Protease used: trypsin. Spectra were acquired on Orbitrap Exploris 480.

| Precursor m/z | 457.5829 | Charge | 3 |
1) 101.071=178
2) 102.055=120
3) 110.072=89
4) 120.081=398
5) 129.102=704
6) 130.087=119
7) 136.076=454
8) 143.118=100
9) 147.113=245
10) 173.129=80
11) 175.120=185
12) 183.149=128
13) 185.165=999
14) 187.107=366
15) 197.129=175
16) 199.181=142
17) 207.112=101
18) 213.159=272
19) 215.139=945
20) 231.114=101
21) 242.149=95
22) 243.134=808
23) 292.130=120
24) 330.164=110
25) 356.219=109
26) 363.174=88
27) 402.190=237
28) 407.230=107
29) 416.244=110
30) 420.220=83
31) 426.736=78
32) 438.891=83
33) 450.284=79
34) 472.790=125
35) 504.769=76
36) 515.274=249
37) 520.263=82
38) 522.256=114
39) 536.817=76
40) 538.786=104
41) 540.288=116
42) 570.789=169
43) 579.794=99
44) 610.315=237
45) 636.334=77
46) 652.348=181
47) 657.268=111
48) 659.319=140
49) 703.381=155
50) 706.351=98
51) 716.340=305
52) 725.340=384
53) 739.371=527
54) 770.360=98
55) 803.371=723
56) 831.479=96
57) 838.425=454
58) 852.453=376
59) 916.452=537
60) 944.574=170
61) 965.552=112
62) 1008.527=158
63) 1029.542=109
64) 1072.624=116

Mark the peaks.
imm(E) (102.055), imm(H) (110.072), y1-H2O (129.102), y1-NH3 (130.087), y1 (147.113), a2 (185.165), b2 (213.159), y5^2+ (330.164), internal-LEI (356.219), y7^2+ (402.190), y3 (407.230), b8-H2O^2+ (416.244), y9^2+ (515.274), y4 (522.256), y10-H2O^2+ (570.789), y10^2+ (579.794), y11^2+ (636.334), y5 (659.319), y6 (716.340), y7-CH4SO (739.371), y7 (803.371), b8-H2O (831.479), y8-CH4SO (852.453), y8 (916.452), y9 (1029.542)

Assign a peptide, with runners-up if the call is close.
VLEILSGHDM(ox)IK
Match confidence: 0.99

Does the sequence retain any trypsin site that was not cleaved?
None.

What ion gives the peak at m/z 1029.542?
What appears at m/z 1029.542 is y9, namely the last 9 residues (ILSGHDMIK), charge 1+.

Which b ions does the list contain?
b2.